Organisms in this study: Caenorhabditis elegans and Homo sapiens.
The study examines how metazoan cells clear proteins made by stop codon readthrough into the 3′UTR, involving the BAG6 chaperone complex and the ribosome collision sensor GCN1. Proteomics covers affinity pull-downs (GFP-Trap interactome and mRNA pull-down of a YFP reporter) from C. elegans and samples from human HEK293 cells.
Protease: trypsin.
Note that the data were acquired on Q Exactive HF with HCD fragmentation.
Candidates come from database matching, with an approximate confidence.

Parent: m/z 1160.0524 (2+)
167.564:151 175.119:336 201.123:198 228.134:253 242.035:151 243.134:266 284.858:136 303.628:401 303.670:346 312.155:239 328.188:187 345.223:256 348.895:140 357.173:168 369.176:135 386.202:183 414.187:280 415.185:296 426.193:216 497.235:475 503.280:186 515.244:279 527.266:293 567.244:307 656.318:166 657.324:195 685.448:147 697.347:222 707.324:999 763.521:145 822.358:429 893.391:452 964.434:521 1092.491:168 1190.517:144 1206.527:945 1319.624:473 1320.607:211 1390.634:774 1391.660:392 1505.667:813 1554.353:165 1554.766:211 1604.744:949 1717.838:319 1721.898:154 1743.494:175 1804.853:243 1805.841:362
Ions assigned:
- 175.119: y1
- 345.223: y3
- 707.324: y5
- 822.358: y6
- 893.391: y7
- 964.434: y8
- 1092.491: y9
- 1206.527: y10
- 1319.624: y11
- 1390.634: y12
- 1505.667: y13
- 1604.744: y14
- 1717.838: y15
- 1804.853: y16
- 515.244: b5
- 312.155: b3-H2O
- 426.193: b4-H2O
- 497.235: b5-H2O
- 697.347: b7-H2O
- 201.123: internal-SL
- 228.134: internal-LN
- 328.188: internal-IVD
- 386.202: internal-SLNA
- 1805.841: y16 M+1
Sequence: ESLNASIVDAINQAADC[Carbamidomethyl]W[Oxidation]GIR - probable
Elemental formula: C97H155N29O35S; Calculated monoisotopic mass: 2318.0961 Da; Explained intensity: 66%; Cleavages seen: 14 of 20; Source protein: Stomatin-like protein 2, mitochondrial (STOML2, Q9UJZ1); Neutral mass: 2318.090 Da; Order not shown by the fragments: E1-A5, C17-W18, G19-I20